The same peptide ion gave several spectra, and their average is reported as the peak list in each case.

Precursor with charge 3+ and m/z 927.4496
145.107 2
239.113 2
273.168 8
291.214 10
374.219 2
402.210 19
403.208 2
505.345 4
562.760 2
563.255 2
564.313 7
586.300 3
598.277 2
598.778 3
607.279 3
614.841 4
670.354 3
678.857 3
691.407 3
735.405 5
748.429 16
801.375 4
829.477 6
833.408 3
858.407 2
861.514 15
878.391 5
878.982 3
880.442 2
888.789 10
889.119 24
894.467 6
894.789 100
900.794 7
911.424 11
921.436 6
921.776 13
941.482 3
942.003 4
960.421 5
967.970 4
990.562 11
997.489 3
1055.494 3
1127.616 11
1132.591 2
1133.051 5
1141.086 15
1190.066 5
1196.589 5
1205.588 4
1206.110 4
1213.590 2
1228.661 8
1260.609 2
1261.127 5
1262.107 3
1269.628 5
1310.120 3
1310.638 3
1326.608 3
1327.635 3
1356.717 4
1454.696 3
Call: (itraq4)-QEPSSQGS(ph)QSALQTHELGGETLK(itraq4)
Probability: 75%
Other contenders: (itraq4)-QEPSSQGSQS(ph)ALQTHELGGETLK(itraq4) (confidence 25%)
Too few site-determining ions to place the modification firmly.
Source protein: Transmembrane protein 154 (Tmem154, Q8C4Q9)
Location: 106-128
Protein's organism: Mus musculus
Peak assignments (top candidate): 894.789: p-H3PO4^3+ | 402.210: b2 | 748.429: y6 | 861.514: y7 | 1141.086: y21-H3PO4^2+ | 921.776: p-NH3^3+ | 990.562: y8 | 911.424: b16-H3PO4^2+ | 1127.616: y9 | 291.214: y1 | 273.168: b1 | 1228.661: y10 | 564.313: y9^2+ | 921.436: p-H2O^3+ | 1190.066: y21^2+ | 960.421: b16^2+ | 1196.589: b22-H3PO4^2+ | 735.405: y12^2+ | 614.841: y10^2+ | 801.375: b6 | 967.970: b17-H3PO4^2+ | 1206.110: y22-H3PO4^2+ 13C | 1205.588: y22-H3PO4^2+ | 505.345: y3 | 1356.717: y11 | 941.482: y17-H3PO4^2+ | 670.354: y11-NH3^2+ | 586.300: b4 | 678.857: y11^2+ | 1454.696: b13-H3PO4 | 691.407: y5 | 1055.494: b9-H3PO4 | 403.208: b2 13C | 239.113: internal-TH | 858.407: b7 | 374.219: a2 | 145.107: cleaved tag

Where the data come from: Taxon: Mus musculus. These are HCD spectra.